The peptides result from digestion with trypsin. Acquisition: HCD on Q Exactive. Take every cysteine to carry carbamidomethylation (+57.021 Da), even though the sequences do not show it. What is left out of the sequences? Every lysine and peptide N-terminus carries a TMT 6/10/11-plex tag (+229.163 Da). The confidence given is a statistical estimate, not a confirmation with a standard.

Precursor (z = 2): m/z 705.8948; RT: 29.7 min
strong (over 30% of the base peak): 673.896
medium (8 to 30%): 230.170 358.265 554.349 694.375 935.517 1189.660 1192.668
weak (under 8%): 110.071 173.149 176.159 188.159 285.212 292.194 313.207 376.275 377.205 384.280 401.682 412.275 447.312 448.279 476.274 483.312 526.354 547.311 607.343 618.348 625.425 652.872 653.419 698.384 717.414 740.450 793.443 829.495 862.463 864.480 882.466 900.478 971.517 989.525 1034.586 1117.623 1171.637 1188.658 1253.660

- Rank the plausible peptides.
  M(+15.99)VAAVSCAK (confident, 99%)

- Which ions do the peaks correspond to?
  y(1) = 376.275; y(2) = 447.312; y(3) = 607.343; y(4) = 694.375; y(5) = 793.443; y(6) = 864.480; y(7) = 935.517; y(8) = 1034.586; b(1) = 377.205; b(2) = 476.274; b(3) = 547.311; b(4) = 618.348; b(5) = 717.414; y(1)-H2O = 358.265; b(2)-CH4SO = 412.275; b(3)-CH4SO = 483.312; b(4)-CH4SO = 554.349; b(5)-CH4SO = 653.419; b(6)-CH4SO = 740.450; b(7)-CH4SO = 900.478; b(8)-CH4SO = 971.517; a(2) = 448.279; precursor-CH4SO²⁺ = 673.896; intact tag = 230.170

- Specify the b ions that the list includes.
  b1, b2, b3, b4 and b5.

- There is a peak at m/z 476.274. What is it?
  That peak, m/z 476.274, is b(2): the first 2 residues (MV), charge 1+.